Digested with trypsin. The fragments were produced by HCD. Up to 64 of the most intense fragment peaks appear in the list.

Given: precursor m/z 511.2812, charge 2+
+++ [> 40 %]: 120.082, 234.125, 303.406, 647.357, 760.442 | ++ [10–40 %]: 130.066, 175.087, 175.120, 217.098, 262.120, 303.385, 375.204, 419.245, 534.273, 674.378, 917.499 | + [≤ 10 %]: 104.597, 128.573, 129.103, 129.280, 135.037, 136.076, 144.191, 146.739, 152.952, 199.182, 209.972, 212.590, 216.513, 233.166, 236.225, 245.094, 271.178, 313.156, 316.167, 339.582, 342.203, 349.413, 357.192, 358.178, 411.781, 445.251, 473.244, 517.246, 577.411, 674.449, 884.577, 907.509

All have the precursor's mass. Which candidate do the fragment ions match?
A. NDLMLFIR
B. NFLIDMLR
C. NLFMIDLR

Best fit: B
b and y ion matches: 2 for A, 8 for B and 4 for C.

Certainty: 99%
Ions assigned: immonium F at 120.082, y1 at 175.120, a2 at 234.125, b2-NH3 at 245.094, b2 at 262.120, y2-NH3 at 271.178, LID internal at 342.203, b3-H2O at 357.192, b3-NH3 at 358.178, b3 at 375.204, y3 at 419.245, y7-H2O++ at 445.251, LIDM internal at 473.244, y4-NH3 at 517.246, y4 at 534.273, y5 at 647.357, y6 at 760.442, y7 at 907.509